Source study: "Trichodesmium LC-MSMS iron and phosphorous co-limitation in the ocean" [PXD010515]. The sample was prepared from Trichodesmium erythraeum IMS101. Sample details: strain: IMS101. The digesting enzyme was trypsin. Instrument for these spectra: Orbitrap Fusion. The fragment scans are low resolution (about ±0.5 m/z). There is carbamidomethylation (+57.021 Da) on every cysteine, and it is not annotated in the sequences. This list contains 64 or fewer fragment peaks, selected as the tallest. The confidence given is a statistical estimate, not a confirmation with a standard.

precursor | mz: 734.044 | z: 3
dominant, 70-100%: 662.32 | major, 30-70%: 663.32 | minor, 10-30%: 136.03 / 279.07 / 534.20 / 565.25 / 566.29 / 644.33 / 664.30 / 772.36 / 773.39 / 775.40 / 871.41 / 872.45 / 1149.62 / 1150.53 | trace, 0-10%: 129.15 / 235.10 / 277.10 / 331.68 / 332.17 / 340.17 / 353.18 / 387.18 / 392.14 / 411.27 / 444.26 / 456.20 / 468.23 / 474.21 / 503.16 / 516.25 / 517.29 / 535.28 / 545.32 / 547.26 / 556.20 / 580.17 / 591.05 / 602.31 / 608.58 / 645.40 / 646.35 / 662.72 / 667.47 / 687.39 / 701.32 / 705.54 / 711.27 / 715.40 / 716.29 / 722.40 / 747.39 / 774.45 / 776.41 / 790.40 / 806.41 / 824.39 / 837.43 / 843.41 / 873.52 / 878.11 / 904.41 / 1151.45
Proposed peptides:
- KAVTDSLGVYDFEIPPGTYK: very high
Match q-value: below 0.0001 | Measured neutral mass: 2199.110 Da | Stretches of unproven order: K1-S6, Y10-D11, T18-K20
Peaks accounted for: {"411.27": "y3", "468.23": "y4", "565.25": "y5", "662.32": "y6", "331.68": "y6++", "775.40": "y7", "904.41": "y8", "602.31": "b6", "715.40": "b7", "772.36": "b8", "871.41": "b9", "1149.62": "b11", "129.15": "y1-H2O", "547.26": "y5-H2O", "644.33": "y6-H2O", "687.39": "a7", "136.03": "immonium Y", "773.39": "b8 iso1", "776.41": "y7 iso1", "872.45": "b9 iso1", "1150.53": "b11 iso1"}